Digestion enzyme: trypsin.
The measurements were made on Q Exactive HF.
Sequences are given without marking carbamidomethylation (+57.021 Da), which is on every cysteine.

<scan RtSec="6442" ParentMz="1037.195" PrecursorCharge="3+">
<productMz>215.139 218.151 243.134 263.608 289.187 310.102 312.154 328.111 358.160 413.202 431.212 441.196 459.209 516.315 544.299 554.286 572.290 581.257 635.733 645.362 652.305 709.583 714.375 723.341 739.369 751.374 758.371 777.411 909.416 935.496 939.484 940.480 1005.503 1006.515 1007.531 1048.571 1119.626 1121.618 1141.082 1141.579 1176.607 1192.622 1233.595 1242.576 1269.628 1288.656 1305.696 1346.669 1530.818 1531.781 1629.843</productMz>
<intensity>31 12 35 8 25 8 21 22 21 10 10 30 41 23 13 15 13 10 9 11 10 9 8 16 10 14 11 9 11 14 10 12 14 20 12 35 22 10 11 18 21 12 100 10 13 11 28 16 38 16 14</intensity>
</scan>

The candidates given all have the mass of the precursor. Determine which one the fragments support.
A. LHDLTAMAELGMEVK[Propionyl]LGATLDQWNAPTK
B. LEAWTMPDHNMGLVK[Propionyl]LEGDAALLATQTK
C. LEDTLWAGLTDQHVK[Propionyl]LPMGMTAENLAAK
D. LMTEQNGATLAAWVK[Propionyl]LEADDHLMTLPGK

Which one? C, LEDTLWAGLTDQHVK[Propionyl]LPMGMTAENLAAK.

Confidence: 85%
Fragment assignments: 218.15 = y(2); 289.19 = y(3); 516.32 = y(5); 645.36 = y(6); 1005.50 = y(10); 1233.60 = y(12); 1346.67 = y(13); 1530.82 = y(14); 1629.84 = y(15); 1141.08 = y(21)^2; 1176.61 = y(22)^2; 1269.63 = y(23)^2; 243.13 = b(2); 358.16 = b(3); 459.21 = b(4); 572.29 = b(5); 758.37 = b(6); 939.48 = y(17)-NH3^2; 441.20 = b(4)-H2O; 554.29 = b(5)-H2O; 215.14 = a(2); 431.21 = a(4); 544.30 = a(5); 1141.58 = y(21)^2 isotope